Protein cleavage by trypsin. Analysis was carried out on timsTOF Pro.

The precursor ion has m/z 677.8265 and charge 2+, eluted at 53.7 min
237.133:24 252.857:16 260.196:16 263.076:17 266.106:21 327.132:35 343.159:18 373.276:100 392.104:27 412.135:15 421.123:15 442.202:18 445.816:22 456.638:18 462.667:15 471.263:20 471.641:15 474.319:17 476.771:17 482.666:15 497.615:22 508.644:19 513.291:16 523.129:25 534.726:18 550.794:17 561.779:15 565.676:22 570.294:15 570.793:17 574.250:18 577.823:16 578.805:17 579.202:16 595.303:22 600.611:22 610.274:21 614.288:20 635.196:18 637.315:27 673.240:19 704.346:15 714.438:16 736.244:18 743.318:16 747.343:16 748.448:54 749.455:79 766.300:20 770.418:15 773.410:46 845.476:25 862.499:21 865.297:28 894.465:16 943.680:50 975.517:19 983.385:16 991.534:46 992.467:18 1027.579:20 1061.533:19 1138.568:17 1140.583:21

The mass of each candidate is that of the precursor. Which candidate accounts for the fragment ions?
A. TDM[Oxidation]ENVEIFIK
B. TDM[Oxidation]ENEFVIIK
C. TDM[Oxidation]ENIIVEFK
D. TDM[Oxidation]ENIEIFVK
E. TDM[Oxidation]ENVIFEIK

B, peptide TDM[Oxidation]ENEFVIIK.

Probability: 0.99
Peak identities: y3 = 373.276 | y6 = 748.448 | y8 = 991.534 | b7-H2O = 865.297 | y7-NH3 = 845.476 | y7 = 862.499 | b6 = 736.244 | y9 = 1138.568 | y2 = 260.196